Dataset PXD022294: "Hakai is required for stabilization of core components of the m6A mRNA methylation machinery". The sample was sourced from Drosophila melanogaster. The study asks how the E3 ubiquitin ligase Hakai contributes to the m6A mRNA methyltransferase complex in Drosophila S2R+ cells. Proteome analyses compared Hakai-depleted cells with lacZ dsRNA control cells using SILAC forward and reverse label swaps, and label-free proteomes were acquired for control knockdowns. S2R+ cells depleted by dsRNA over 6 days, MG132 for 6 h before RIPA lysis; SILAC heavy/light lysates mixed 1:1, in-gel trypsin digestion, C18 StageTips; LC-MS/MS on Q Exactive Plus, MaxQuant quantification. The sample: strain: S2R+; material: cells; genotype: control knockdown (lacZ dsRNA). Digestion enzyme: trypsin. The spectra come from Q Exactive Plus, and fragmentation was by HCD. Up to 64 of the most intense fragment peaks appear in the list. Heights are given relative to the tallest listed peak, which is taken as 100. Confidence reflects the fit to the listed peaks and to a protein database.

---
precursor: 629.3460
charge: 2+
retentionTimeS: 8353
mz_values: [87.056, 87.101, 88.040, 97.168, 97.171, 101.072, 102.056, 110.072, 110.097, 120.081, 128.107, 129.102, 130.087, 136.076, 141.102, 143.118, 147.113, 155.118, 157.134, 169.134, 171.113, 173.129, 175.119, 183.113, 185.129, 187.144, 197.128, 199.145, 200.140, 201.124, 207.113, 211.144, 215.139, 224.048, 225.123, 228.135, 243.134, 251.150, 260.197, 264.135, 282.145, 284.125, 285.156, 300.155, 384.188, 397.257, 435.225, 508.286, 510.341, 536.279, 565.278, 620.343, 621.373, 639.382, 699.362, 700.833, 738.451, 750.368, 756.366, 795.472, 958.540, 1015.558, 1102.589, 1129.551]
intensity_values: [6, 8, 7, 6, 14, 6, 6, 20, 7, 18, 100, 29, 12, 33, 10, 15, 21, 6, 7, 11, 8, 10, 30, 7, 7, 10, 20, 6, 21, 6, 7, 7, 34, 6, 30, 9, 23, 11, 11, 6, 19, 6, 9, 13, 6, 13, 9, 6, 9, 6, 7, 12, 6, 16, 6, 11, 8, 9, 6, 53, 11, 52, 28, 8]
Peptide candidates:
1. [+42.0106]-LSGYGVELHLK 85%
Modifications: acetylation on the N-terminus; Formula: C58H92N14O17; Share of listed intensity explained: 61%; Backbone bonds with an ion: 10 of 10; Protein's organism: Drosophila melanogaster
Peak assignments: a1 at 128.107, y7 at 795.472, y9 at 1015.558, a2 at 215.139, immonium Y at 136.076, b2-H2O at 225.123, y1-H2O at 129.102, y10 at 1102.589, b2 at 243.134, y1 at 147.113, immonium H at 110.072, b3-H2O at 282.145, y5 at 639.382, y3 at 397.257, b3 at 300.155, y1-NH3 at 130.087, prec-H2O^2 at 620.343, y8 at 958.540, y2 at 260.197, int LH at 251.150, y4 at 510.341, y6 at 738.451, y5-H2O at 621.373, y9^2 at 508.286, immonium E at 102.056